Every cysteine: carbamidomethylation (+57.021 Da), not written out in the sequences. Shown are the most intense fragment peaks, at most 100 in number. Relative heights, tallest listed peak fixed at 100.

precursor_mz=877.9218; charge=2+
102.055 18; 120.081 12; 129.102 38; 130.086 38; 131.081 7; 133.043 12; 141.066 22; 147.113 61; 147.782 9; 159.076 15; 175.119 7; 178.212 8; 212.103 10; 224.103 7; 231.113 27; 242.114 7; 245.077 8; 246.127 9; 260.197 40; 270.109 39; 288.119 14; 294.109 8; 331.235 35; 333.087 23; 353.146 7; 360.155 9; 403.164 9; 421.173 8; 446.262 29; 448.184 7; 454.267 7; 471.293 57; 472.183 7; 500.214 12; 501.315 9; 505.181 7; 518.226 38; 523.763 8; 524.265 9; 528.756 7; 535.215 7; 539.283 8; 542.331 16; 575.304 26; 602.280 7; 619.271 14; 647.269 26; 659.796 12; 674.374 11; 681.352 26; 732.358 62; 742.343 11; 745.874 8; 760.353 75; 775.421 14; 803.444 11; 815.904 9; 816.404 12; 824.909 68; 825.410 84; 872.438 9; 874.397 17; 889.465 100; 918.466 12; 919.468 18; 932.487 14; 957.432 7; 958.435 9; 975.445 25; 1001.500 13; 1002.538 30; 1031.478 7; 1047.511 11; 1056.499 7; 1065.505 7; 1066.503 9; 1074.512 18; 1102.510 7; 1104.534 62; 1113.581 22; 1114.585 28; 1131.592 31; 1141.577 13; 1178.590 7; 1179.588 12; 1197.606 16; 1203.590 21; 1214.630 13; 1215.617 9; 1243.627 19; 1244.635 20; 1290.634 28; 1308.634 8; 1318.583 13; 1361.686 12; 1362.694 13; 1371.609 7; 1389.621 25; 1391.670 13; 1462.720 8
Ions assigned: 889.465 (y8), 147.113 (y1), 260.197 (y2), 129.102 (y1-H2O), 130.086 (y1-NH3), 331.235 (y3), 1131.592 (y10), 446.262 (y4), 1114.585 (y10-H2O+i), 575.304 (y5), 1113.581 (y10-H2O), 102.055 (E immonium), 775.421 (y7), 1362.694 (y12-CH4SO+i), 1214.630 (y11-CH4SO), 1361.686 (y12-CH4SO), 120.081 (F immonium), 674.374 (y6), 1215.617 (y11-CH4SO+i), 872.438 (y8-NH3)
Sequences that fit:
1. [+42.0106]-GTEFM[+15.9949]EINTVEDAIK - 90%
PTMs: acetylation on the N-terminus and oxidation on M5
Elemental formula: C75H119N17O29S
Mass error: +12.0 ppm
Bond coverage: 9 of 14
Neutral mass: 1753.829 Da

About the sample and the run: Biological source: Borreliella burgdorferi. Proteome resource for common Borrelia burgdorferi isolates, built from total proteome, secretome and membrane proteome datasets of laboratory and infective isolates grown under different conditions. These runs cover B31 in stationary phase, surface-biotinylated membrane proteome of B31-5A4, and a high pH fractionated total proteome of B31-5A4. Recorded for this sample: run type: fraction series; strain: B31-5A4; extract: total proteome, high pH reversed-phase fractionation; fraction: fraction 11.